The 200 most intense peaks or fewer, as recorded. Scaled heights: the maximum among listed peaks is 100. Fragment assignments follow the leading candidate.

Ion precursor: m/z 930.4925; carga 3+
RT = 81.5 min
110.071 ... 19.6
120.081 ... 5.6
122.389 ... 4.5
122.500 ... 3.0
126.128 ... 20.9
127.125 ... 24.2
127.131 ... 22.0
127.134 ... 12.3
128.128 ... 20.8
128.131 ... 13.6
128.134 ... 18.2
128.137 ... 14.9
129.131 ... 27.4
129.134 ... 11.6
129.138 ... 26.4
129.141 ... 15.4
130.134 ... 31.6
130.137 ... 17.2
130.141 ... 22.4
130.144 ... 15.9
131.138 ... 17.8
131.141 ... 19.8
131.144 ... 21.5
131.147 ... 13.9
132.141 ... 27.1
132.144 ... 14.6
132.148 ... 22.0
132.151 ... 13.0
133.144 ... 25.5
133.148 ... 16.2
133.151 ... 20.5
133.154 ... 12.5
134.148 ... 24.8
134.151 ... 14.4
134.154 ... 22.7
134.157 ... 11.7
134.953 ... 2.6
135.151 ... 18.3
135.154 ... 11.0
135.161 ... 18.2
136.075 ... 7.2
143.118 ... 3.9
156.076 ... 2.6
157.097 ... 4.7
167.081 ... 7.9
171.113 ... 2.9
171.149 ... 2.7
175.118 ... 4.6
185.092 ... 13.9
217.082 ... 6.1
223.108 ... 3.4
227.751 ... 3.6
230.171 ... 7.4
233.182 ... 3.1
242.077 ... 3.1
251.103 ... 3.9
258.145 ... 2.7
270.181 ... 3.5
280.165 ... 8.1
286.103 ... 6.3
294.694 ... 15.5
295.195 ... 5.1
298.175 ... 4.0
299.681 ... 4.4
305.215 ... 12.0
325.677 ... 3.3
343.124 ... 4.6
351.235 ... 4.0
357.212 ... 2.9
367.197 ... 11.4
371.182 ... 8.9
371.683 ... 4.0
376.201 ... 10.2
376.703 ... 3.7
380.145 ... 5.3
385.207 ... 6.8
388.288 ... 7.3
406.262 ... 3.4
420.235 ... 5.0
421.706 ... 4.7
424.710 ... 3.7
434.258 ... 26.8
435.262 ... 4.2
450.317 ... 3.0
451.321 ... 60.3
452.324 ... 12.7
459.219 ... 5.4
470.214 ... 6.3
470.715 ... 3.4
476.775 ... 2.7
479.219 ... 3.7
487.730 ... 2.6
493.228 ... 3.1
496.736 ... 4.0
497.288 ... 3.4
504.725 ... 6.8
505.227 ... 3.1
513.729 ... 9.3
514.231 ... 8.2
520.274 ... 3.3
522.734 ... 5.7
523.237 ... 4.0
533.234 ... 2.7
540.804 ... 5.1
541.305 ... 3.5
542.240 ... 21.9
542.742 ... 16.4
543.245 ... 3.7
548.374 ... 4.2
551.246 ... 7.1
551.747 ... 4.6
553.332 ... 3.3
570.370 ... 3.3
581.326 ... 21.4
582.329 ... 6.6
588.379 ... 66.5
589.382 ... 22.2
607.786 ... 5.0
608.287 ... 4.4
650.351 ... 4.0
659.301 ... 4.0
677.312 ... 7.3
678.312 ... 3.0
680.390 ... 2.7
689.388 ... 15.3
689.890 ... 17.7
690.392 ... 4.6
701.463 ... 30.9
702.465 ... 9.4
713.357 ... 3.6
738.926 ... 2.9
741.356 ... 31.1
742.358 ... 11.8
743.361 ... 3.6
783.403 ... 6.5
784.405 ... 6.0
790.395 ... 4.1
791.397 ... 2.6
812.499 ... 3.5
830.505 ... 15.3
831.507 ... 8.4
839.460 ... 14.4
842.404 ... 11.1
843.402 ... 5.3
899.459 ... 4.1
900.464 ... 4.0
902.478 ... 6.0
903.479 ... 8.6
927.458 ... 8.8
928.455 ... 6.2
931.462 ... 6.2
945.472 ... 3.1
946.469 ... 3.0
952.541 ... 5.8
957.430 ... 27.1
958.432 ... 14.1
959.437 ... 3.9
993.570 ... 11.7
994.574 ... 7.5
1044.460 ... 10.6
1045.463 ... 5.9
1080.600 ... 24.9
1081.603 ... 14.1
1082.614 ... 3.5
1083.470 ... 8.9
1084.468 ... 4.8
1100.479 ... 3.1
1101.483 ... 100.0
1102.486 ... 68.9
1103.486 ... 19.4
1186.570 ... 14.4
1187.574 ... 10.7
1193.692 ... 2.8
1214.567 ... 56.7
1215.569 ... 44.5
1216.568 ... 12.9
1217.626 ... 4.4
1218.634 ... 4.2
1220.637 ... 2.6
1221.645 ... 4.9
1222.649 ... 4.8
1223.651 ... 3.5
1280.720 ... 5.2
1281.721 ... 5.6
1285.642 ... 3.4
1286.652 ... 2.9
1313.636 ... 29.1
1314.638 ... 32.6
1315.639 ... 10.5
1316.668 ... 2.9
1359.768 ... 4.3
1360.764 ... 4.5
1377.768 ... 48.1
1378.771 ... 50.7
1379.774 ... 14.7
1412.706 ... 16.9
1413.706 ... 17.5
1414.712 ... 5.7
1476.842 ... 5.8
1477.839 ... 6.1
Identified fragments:
- 110.07: Imm-H
- 120.08: Imm-F
- 126.13: tag reporter
- 127.13: tag reporter
- 127.13: tag reporter
- 127.13: tag reporter
- 128.13: tag reporter
- 128.13: tag reporter
- 128.13: tag reporter
- 128.14: tag reporter
- 129.13: tag reporter
- 129.13: tag reporter
- 129.14: tag reporter
- 129.14: tag reporter
- 130.13: tag reporter
- 130.14: tag reporter
- 130.14: tag reporter
- 130.14: tag reporter
- 131.14: tag reporter
- 131.14: tag reporter
- 131.14: tag reporter
- 131.15: tag reporter
- 132.14: tag reporter
- 132.14: tag reporter
- 132.15: tag reporter
- 132.15: tag reporter
- 133.14: tag reporter
- 133.15: tag reporter
- 133.15: tag reporter
- 133.15: tag reporter
- 134.15: tag reporter
- 134.15: tag reporter
- 134.15: tag reporter
- 134.16: tag reporter
- 135.15: tag reporter
- 135.15: tag reporter
- 135.16: tag reporter
- 136.08: Imm-Y
- 143.12: internal GL-CO
- 157.10: internal PS-CO
- 167.08: internal PS-H2O
- 171.11: internal GL
- 185.09: internal PS
- 217.08: internal TD
- 223.11: internal SY-CO
- 251.10: internal SY
- 258.15: internal SGL
- 270.18: internal GLV
- 280.17: internal PSI-H2O
- 294.69: y2++
- 295.20: y2++ M+1
- 298.18: internal PSI
- 305.22: whole tag
- 351.24: y3++
- 357.21: internal SGLV
- 380.15: internal SYE
- 385.21: internal PSIS
- 406.26: a1+
- 434.26: b1+
- 435.26: b1+ M+1
- 451.32: y1+
- 452.32: y1+ M+1
- 493.23: internal ISYE
- 497.29: y5++
- 540.80: y6++
- 541.31: y6++ M+1
- 553.33: a2+
- 570.37: y2-H2O+
- 581.33: b2+
- 582.33: b2+ M+1
- 588.38: y2+
- 589.38: y2+ M+1
- 677.31: internal PSISYE
- 678.31: internal PSISYE M+1
- 680.39: y9-H2O++
- 689.39: y9++
- 689.89: y9++ M+1
- 690.39: y9++ M+2
- 701.46: y3+
- 702.47: y3+ M+1
- 713.36: a3+
- 738.93: y10++
- 741.36: b3+
- 742.36: b3+ M+1
- 743.36: b3+ M+2
- 812.50: y4-H2O+
- 830.51: y4+
- 831.51: y4+ M+1
- 842.40: b4+
- 843.40: b4+ M+1
- 957.43: b5+
- 958.43: b5+ M+1
- 959.44: b5+ M+2
- 993.57: y5+
- 994.57: y5+ M+1
- 1044.46: b6+
- 1045.46: b6+ M+1
- 1080.60: y6+
- 1081.60: y6+ M+1
- 1082.61: y6+ M+2
- 1083.47: b7-H2O+
- 1084.47: b7-H2O+ M+1
- 1101.48: b7+
- 1102.49: b7+ M+1
- 1103.49: b7+ M+2
- 1186.57: a8+
- 1187.57: a8+ M+1
- 1193.69: y7+
- 1214.57: b8+
- 1215.57: b8+ M+1
- 1216.57: b8+ M+2
- 1280.72: y8+
- 1281.72: y8+ M+1
- 1285.64: a9+
- 1286.65: a9+ M+1
- 1313.64: b9+
- 1314.64: b9+ M+1
- 1315.64: b9+ M+2
- 1359.77: y9-H2O+
- 1360.76: y9-H2O+ M+1
- 1377.77: y9+
- 1378.77: y9+ M+1
- 1379.77: y9+ M+2
- 1412.71: b10+
- 1413.71: b10+ M+1
- 1414.71: b10+ M+2
- 1476.84: y10+
- 1477.84: y10+ M+1
Likeliest peptide: [+304.2071]-EFC[+57.0215]TDSGLVVPSISYELHK[+304.2071], probability 99%
Explained intensity: 84%
Backbone bonds with an ion: 18 of 18
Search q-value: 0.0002
Source protein: Enhancer of mRNA-decapping protein 3 (EDC3, Q96F86)
Position in protein: 270-288
Taxon: Homo sapiens
Measured neutral mass: 2788.456 Da
Order taken from the database: none

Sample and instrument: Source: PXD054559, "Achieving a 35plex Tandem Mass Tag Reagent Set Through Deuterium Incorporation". The sample was taken from Homo sapiens. Recorded for this sample: material: cells. The enzyme used for digestion was trypsin. Fragmentation was done with HCD.